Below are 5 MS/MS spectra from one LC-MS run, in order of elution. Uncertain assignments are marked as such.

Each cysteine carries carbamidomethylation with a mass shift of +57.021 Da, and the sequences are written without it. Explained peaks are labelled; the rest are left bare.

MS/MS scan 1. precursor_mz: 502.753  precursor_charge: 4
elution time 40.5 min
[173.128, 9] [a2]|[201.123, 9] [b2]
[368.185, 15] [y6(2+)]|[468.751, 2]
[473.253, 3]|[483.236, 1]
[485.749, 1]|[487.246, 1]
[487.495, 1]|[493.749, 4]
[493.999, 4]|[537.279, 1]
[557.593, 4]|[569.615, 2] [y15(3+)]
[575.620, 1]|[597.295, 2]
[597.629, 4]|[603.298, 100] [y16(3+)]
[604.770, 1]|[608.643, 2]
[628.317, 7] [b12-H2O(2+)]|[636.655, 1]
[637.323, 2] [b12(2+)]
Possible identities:
1) TVTTRIEGTQADTRESDK | low

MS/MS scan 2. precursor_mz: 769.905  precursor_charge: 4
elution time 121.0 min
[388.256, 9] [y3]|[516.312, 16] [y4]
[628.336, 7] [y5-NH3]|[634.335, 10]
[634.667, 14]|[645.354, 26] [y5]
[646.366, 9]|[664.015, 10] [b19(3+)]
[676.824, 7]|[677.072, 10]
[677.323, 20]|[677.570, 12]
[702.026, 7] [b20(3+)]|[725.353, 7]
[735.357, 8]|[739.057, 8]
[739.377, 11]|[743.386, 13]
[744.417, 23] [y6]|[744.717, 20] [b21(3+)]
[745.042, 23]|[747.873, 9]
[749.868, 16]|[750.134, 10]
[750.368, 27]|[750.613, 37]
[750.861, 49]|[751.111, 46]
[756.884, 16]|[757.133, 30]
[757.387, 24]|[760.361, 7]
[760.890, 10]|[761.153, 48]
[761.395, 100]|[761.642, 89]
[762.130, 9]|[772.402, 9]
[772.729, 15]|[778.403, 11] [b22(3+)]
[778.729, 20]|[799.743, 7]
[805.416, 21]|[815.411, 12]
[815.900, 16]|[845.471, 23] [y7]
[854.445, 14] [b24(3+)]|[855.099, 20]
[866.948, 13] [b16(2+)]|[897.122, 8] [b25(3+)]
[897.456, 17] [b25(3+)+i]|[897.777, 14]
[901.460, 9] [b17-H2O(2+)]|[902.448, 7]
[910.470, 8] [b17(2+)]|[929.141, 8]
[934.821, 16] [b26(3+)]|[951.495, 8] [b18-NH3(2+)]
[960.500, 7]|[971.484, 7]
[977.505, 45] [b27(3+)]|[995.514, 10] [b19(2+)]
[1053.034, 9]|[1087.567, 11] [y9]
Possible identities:
1) QGTLHVGDEIREINGISVANQTVEQLQK | high
Modified residues: none; From protein: Peripheral plasma membrane protein CASK (Cask, O70589)

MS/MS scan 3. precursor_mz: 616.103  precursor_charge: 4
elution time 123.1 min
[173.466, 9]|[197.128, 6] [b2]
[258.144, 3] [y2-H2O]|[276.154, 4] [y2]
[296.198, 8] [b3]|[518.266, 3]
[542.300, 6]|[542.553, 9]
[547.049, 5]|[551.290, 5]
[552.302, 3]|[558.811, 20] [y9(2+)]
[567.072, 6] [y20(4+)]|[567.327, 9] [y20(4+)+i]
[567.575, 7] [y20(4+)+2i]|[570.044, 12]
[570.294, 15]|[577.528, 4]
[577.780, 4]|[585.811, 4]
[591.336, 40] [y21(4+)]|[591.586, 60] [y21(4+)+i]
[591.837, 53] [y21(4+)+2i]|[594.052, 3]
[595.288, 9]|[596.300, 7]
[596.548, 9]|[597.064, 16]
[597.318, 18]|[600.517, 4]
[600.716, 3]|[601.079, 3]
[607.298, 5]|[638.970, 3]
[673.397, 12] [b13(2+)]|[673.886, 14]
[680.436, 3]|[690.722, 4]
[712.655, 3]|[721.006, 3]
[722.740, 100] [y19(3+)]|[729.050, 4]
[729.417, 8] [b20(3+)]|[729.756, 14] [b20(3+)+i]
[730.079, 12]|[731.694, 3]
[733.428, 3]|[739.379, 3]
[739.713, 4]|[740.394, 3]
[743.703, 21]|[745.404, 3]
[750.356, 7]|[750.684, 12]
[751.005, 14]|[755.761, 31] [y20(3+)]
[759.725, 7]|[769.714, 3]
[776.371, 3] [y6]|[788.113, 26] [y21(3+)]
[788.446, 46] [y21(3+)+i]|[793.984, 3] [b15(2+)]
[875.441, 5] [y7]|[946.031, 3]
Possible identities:
1) VPVPTVVRPSALELKVEELEEK | high
Modified residues: none; From protein: Formin-like protein 1 (Fmnl1, Q9JL26)

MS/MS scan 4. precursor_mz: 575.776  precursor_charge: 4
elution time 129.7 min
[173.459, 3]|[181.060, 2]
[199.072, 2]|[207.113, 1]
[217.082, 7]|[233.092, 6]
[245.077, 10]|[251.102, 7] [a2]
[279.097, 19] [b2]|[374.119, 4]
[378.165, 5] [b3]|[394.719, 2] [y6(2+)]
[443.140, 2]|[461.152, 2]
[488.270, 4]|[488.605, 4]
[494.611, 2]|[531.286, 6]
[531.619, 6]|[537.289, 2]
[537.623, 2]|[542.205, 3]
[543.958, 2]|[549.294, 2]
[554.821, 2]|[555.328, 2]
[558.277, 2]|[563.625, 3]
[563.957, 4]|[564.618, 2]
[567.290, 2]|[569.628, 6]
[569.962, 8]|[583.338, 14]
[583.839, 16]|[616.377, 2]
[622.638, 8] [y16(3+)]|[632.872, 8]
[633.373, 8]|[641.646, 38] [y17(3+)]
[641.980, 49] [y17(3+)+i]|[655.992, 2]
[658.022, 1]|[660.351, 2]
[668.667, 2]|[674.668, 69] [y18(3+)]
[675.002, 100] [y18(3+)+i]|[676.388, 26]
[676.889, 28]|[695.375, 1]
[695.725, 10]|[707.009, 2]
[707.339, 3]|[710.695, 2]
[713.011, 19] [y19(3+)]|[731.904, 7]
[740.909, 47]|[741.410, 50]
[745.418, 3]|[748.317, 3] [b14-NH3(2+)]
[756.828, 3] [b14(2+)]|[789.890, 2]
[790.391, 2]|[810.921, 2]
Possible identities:
1) YDVGGGERFDSLTDLVEHYK | high
Modified residues: none; From protein: Tyrosine-protein phosphatase non-receptor type 11 (Ptpn11, P35235)

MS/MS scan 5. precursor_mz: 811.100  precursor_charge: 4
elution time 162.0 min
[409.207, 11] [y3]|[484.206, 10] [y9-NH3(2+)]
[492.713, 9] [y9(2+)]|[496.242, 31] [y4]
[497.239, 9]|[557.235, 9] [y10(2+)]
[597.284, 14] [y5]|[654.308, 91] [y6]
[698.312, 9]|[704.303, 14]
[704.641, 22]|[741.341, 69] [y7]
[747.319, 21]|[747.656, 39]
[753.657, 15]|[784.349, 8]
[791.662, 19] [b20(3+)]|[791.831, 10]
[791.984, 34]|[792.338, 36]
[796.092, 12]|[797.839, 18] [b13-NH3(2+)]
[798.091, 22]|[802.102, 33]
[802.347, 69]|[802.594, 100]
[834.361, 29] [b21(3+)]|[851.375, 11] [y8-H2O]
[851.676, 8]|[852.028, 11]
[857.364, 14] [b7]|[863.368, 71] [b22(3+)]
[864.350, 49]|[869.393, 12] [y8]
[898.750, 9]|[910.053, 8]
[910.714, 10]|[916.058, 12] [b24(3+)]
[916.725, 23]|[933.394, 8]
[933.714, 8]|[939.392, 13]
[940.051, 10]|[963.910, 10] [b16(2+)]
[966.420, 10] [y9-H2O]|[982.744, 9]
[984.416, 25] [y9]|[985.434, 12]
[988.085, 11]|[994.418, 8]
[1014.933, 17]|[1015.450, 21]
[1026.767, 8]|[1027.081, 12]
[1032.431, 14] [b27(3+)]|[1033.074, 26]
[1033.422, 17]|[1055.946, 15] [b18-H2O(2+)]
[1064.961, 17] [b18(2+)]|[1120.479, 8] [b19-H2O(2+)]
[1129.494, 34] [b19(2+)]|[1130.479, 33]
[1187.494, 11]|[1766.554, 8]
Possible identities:
1) MTVAHMWFDNQIHEADTTEDQSGTSFDK | high
Modified residues: none; From protein: Sodium/potassium-transporting ATPase subunit alpha-3 (Atp1a3, Q6PIC6)

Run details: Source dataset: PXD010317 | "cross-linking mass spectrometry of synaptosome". Sample: Mus musculus. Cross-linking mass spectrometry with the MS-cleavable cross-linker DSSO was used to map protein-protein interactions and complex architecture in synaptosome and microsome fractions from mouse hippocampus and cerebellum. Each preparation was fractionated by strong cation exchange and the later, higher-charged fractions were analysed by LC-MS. Synaptosomes/microsomes isolated by sucrose-gradient centrifugation, cross-linked with 1 mM DSSO, reduced, alkylated, Lys-C/trypsin digested, SCX fractionated; C18 reversed-phase LC on Orbitrap with CID-MS2-MS3-ETD-MS2 acquisition. Conditions of this sample: run type: fraction series; strain: C57BL/6; material: hippocampus; extract: synaptosome fraction; treatment: DSSO cross-linking; fraction: SCX fraction 17. Proteolytic enzyme: trypsin. The mass spectrometer used was LTQ Orbitrap Elite, with CID as the fragmentation method.